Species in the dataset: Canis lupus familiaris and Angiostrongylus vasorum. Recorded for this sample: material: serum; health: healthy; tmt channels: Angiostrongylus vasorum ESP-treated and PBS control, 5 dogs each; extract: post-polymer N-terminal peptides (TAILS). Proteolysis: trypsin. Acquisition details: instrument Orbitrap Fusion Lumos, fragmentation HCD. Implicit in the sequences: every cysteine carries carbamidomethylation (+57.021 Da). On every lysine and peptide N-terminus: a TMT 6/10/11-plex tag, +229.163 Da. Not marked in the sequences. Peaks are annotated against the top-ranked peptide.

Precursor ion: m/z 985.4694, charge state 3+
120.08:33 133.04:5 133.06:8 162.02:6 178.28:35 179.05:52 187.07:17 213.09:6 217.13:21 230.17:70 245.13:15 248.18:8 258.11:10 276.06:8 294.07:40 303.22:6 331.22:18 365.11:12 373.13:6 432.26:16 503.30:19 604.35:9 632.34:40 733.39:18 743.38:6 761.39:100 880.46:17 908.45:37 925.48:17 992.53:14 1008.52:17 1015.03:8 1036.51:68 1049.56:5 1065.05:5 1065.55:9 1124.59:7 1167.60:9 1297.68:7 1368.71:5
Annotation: b5 at 761.39, tag ion at 230.17, b7 at 1036.51, y1 at 179.05, b4 at 632.34, y2 at 294.07, b6 at 908.45, imm(F) at 120.08, int. PF-28 at 217.13, b3 at 503.30, b1 at 331.22, a5 at 733.39, a6 at 880.46, int. GE at 187.07, a7 at 1008.52, b2 at 432.26, int. PF at 245.13, int. PFFNEK at 992.53, y3 at 365.11, int. AGE at 258.11, b14^2+ isotope at 1065.55, a4 at 604.35, y2-18 at 276.06, a1 at 303.22, b5-18 at 743.38, int. GEAD at 373.13, b14^2+ at 1065.05, imm(C(cam)) at 133.04
Ranking:
- TTAEEFQPFFNEKTFGAGEADC [99%]
Molecular formula: C126[13C]8H194N28[15N]2O43S; Mass error: +0.6 ppm; Cleavage: one end was not made by the enzyme